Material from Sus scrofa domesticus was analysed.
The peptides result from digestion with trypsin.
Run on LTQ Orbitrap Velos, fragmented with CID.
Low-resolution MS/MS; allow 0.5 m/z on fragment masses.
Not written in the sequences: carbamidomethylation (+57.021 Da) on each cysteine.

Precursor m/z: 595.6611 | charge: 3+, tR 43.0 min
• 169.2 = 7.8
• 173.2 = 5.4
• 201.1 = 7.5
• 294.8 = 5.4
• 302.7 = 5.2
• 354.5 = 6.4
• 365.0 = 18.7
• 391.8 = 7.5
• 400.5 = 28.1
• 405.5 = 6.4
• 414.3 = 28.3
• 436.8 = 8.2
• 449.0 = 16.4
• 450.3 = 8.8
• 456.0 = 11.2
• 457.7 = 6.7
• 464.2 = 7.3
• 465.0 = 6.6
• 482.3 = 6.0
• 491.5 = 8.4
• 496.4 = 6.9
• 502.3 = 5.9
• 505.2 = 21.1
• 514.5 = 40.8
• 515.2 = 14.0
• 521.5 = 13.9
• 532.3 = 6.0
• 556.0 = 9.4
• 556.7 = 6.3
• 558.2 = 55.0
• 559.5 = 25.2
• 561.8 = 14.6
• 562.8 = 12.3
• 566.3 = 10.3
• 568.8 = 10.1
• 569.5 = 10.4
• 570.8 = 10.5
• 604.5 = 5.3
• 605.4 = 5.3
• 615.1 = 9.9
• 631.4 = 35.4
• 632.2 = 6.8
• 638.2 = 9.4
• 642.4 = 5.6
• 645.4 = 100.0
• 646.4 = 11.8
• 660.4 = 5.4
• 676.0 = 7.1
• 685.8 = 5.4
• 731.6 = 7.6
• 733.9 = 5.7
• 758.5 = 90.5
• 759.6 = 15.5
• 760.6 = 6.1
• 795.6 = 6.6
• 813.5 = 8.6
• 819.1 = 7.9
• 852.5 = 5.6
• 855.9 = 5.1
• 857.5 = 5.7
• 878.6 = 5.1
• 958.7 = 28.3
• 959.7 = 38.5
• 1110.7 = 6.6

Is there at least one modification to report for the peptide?
No modification to report.

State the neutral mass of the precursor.
Computed: 1783.961 Da. Method: (m/z − 1.00728) × 3.

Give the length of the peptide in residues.
Length: 16 residues.

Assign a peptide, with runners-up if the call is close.
1. VRCSQPVSILSPNSLK - near certain, 99%

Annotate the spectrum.
b6 2+ (365.0), b7 2+ (414.3), y8 2+ (436.8), b8-H2O 2+ (449.0), b8 2+ (457.7), b9-H2O 2+ (505.2), b9 2+ (514.5), y5 (558.2), b10 2+ (570.8), b5 (631.4), b5 isotope (632.2), y6 (645.4), y6 isotope (646.4), y7 (758.5), y7 isotope (759.6), y9 (958.7)

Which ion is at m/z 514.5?
m/z 514.5 is identified as b9 2+, representing the first 9 residues (VRCSQPVSI), charge 2+.